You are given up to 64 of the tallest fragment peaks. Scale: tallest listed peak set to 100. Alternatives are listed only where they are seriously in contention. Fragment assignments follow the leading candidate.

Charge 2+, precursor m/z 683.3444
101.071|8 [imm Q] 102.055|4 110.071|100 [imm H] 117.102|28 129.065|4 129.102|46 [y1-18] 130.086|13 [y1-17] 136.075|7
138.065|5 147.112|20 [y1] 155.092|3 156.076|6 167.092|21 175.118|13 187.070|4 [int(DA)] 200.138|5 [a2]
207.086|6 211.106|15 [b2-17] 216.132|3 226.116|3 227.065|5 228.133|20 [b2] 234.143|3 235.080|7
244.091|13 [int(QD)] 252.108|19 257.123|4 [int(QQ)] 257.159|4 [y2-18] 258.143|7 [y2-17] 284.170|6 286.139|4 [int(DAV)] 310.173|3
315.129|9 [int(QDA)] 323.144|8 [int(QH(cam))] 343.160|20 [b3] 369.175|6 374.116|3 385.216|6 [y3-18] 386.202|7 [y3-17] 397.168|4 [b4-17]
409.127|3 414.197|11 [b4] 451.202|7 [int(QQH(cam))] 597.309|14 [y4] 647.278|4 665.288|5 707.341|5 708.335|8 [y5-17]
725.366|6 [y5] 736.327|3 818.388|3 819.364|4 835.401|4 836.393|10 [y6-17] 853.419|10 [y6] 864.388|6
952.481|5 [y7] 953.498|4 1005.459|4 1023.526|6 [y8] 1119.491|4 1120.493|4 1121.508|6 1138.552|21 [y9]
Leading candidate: VQDAVQQH(cam)QQK (confidence 75%) or something unlisted (confidence 25%)
Observed mass: 1364.674 Da

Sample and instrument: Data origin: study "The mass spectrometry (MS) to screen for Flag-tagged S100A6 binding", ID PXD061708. organism=Homo sapiens. The sample: strain: HEK-293T; material: cell lysate; treatment: anti-Flag pull-down of Flag-S100A6; genotype: overexpression of Flag-S100A6; extract: anti-Flag immunoprecipitate, SDS-PAGE gel band. Protease: trypsin. Spectra from Q Exactive, fragmentation method HCD.